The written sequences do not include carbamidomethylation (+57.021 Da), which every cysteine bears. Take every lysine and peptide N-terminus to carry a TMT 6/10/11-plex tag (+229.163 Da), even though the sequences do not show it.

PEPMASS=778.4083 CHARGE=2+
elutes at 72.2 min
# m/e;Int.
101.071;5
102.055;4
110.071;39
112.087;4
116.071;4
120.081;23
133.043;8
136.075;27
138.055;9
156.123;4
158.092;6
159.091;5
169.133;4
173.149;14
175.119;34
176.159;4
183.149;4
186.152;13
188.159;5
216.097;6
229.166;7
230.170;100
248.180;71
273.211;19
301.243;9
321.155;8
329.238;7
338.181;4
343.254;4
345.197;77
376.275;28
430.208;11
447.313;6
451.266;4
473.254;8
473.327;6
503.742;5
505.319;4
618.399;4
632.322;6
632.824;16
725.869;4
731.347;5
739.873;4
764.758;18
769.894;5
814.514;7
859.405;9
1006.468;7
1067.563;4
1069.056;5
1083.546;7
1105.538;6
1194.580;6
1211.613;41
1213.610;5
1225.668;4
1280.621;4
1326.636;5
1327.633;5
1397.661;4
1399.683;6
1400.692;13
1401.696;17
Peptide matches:
  N[Deamidated]QSGNQFVLYR | 99%
Modifications: deamidation on N1; Formula: C66[13C]4H107N18[15N]O21; Calculated mass: 1554.7993 Da; Precursor error: +1.7 ppm; Bonds covered: 8 of 10; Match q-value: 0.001; Order taken from the database: S3-N5
Marked peaks:
ion	m/z
y1	175.12
y2	338.18
y3	451.27
y9	1083.55
y10	1211.61
b1	345.20
b2	473.25
b5	731.35
b6	859.41
b7	1006.47
b8	1105.54
y1-NH3	158.09
y2-NH3	321.16
y10-NH3	1194.58
prec-NH3 2+	769.89
imm. Q	101.07
imm. R-NH3	112.09
imm. F	120.08
imm. Y	136.08
intact tag	230.17

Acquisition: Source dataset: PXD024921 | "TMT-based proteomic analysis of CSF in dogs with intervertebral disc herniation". Source species: Canis lupus familiaris. CSF proteins (35 µg) reduced, alkylated, acetone-precipitated, trypsin-digested, TMT 10-plex labelled with pooled internal standard (131); nano-LC on 50 cm PepMap C18, 120 min gradient, Q Exactive Plus positive DDA Top8. Sample details: material: cerebrospinal fluid; multiplexed groups: intervertebral disc herniation and healthy control, with pooled internal standard. Proteins were proteolysed with trypsin. Which instrument? Q Exactive Plus.